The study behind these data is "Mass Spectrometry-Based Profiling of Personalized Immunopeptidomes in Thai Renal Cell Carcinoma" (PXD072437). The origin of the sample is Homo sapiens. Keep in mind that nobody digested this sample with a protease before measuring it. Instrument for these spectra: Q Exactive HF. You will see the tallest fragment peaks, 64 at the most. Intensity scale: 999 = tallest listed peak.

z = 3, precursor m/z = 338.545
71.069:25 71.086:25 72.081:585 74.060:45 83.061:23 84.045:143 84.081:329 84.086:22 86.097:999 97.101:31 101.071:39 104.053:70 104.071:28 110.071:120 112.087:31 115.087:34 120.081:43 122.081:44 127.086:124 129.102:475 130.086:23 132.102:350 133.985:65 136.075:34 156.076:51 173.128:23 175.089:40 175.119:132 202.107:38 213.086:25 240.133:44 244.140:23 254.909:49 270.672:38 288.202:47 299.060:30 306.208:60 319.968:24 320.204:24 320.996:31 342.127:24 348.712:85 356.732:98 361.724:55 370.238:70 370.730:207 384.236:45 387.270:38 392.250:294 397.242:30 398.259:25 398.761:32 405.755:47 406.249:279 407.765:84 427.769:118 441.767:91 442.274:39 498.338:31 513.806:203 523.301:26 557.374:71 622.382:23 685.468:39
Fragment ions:
132.102  y1 +L
270.672  b4²⁺
320.204  b5²⁺ +V
370.730  b6²⁺ +T
406.249  b7²⁺ +A
441.767  b8²⁺ +A
622.382  b5-NH3
361.724  b6-H2O²⁺
397.242  b7-H2O²⁺
384.236  RVQ internal
72.081  immonium V
74.060  immonium T
84.045  immonium Q-NH3
86.097  immonium L/I
101.071  immonium Q
112.087  immonium R-NH3
Candidate peptides:
* RRVQVTAAL 0.99
Modifications: none | Calculated monoisotopic mass: 1012.6142 Da | Share of listed intensity explained: 46% | Cleavages seen: 5 of 8 | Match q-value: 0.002 | Source protein: Transcription factor HES-4 (HES4, Q9HCC6) | Protein's organism: Homo sapiens | Residues whose order the peaks leave open: R1-Q4